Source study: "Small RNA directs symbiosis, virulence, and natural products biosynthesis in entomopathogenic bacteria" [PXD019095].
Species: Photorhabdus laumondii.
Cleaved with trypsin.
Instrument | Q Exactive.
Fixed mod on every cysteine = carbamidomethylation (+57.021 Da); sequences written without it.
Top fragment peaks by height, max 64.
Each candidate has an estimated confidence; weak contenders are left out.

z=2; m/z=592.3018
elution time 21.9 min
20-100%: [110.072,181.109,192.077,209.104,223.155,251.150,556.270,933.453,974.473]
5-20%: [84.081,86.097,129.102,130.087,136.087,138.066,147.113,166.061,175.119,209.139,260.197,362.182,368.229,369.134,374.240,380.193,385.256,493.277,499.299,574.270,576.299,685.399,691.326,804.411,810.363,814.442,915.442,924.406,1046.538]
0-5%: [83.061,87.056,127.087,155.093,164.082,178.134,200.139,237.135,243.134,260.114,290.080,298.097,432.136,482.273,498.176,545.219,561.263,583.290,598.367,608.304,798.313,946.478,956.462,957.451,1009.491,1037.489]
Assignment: HIEIN(deam)SDNLK
Confidence in the match: very high
Protein match: Lon protease (lon, A0A6L9JIZ3) | Protein positions: 567-576 | Species: Photorhabdus laumondii | Precursor neutral mass: 1182.589 Da | Stretches of unproven order: S6-D7
Peaks accounted for: 110.07 -> Imm-H, 223.16 -> a2, 251.15 -> b2, 933.45 -> y8, 86.10 -> Imm-L/I, 147.11 -> y1, 691.33 -> y6, 576.30 -> y5, 129.10 -> y1-H2O, 362.18 -> b3-H2O, 130.09 -> y1-NH3, 1046.54 -> y9, 84.08 -> Imm-K-NH3, 380.19 -> b3, 924.41 -> b8, 804.41 -> y7, 915.44 -> y8-H2O, 374.24 -> y3, 493.28 -> b4, 810.36 -> b7, 260.20 -> y2, 87.06 -> Imm-N, 608.30 -> b5, 583.29 -> p-H2O 2+, 243.13 -> int IE, 1037.49 -> b9, 432.14 -> int N(deam)SDN, 1009.49 -> a9